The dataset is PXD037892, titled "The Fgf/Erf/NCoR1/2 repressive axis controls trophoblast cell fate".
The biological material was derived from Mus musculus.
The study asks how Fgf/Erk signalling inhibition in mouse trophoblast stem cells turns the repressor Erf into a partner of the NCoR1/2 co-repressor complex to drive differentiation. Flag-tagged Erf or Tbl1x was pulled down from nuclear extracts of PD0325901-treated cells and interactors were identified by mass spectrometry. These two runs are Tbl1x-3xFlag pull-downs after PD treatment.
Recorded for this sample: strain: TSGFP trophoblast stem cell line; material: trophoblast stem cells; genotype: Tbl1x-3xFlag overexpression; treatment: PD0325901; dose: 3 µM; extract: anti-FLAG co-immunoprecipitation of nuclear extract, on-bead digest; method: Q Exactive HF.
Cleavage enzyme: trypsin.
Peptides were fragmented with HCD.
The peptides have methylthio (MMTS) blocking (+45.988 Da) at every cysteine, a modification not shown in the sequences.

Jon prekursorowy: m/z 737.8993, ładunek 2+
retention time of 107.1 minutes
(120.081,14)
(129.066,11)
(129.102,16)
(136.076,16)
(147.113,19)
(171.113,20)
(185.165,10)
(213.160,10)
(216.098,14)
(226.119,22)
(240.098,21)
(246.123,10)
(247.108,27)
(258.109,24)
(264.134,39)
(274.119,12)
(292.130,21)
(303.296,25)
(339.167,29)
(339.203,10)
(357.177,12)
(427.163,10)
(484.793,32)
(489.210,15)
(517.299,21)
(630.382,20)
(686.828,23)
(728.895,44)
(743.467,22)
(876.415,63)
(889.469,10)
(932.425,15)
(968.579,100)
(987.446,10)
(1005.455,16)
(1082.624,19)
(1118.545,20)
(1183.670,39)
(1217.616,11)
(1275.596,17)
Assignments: 147.11 (y1 +K), 517.30 (y4 +EQL), 630.38 (y5 +L), 743.47 (y6 +L), 968.58 (y8 +PQ), 484.79 (y8 2+), 1082.62 (y9 +N), 1183.67 (y10 +T), 292.13 (b2 +QY), 129.10 (y1-H2O), 274.12 (b2-H2O), 489.21 (b4-H2O), 264.13 (a2), 728.90 (p-H2O 2+), 216.10 (int. TN), 226.12 (int. PQ), 240.10 (int. EQ-H2O), 258.11 (int. EQ), 339.20 (int. PQL), 136.08 (imm Y)
Proposed sequence: QYTNPQLLEQLK [secure, 99%]
PTMs: none
Calculated monoisotopic mass: 1473.7827 Da
Bonds covered: 7 of 11
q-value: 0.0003
Protein: pre-mRNA 3' end processing protein WDR33 (Wdr33, Q8K4P0)
Position in protein: 549-560
Taxon: Mus musculus
Measured neutral mass: 1473.784 Da
Residues the ladder does not order: Q1-Y2, P5-Q6, E9-L11